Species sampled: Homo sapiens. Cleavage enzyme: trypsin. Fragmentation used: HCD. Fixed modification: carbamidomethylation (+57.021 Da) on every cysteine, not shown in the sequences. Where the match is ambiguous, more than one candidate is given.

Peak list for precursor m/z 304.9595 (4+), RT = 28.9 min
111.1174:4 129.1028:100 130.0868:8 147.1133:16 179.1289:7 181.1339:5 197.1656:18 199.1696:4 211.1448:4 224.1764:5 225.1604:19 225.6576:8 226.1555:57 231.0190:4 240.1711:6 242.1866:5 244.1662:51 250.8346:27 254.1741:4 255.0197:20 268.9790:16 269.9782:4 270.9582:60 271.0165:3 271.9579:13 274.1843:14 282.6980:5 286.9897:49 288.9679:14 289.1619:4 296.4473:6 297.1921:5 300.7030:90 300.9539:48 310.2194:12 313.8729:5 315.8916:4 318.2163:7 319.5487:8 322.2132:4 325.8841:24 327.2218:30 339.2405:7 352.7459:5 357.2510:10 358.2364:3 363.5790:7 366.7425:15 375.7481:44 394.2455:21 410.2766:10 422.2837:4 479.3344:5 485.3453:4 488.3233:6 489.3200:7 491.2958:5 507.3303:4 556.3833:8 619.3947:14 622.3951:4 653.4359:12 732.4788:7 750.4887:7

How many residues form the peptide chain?
A total of 11 residues.

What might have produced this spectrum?
KLPKPPAKLPK [99%]

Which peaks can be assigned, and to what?
- y_1-H2O, 129.1028
- y_1-NH3, 130.0868
- y_1, 147.1133
- y_3++, 179.1289
- int LP, 211.1448
- b_2-H2O, 224.1764
- b_2-NH3, 225.1604
- b_4-NH3++, 225.6576
- y_2-H2O, 226.1555
- b_2, 242.1866
- y_2, 244.1662
- y_7+++, 250.8346
- b_5-NH3++, 274.1843
- b_5++, 282.6980
- int PAK, 297.1921
- parent-NH3++++, 300.7030
- parent-NH3++++ isotope, 300.9539
- b_3-NH3, 322.2132
- y_9+++, 325.8841
- y_6++, 327.2218
- b_3, 339.2405
- y_3, 357.2510
- y_10+++, 363.5790
- b_7++, 366.7425
- y_7++, 375.7481
- int KPPA, 394.2455
- int PAKL, 410.2766
- y_4, 485.3453
- y_9++, 488.3233
- int PKPPA, 491.2958
- int PPAKL, 507.3303
- y_5, 556.3833
- int PKPPAK, 619.3947
- y_6, 653.4359
- b_7, 732.4788
- y_7, 750.4887

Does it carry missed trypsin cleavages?
2 left uncut: after K1 and K8.